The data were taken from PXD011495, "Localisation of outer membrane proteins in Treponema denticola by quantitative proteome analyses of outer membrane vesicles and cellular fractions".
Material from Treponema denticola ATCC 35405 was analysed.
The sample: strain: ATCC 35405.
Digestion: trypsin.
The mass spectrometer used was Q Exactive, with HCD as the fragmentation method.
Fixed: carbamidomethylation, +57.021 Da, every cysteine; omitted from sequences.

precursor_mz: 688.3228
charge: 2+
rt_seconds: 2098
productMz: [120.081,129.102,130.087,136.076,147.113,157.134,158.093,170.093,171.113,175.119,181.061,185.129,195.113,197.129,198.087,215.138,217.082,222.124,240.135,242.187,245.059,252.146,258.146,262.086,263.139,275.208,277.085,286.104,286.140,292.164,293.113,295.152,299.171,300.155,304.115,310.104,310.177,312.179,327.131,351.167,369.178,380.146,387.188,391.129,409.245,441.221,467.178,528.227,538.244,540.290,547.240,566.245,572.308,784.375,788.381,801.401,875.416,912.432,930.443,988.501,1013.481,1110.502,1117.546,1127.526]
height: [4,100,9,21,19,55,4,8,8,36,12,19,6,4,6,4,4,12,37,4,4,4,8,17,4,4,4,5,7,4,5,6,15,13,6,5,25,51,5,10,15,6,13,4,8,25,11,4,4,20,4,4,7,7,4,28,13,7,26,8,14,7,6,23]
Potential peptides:
1. AINM[+15.9949]ENFVEHR (secure)
Theoretical neutral mass: 1374.6350 Da
Mass error: -2.9 ppm
Matched intensity: 41%
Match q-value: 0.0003
Organism: Treponema denticola
Neutral mass: 1374.631 Da
Order not fixed by the main ion series: A1-I2, N6-F7
Peaks accounted for: imm. F at 120.081; a2 at 157.134; y1-NH3 at 158.093; y1 at 175.119; b2 at 185.129; y2-NH3 at 295.152; b3 at 299.171; y2 at 312.179; NM[+15.9949]E internal at 391.129; y3 at 441.221; y4 at 540.290; y6-NH3 at 784.375; y6 at 801.401; y7-H2O at 912.432; y7 at 930.443; y8-CH4SO at 1013.481; y9-CH4SO at 1127.526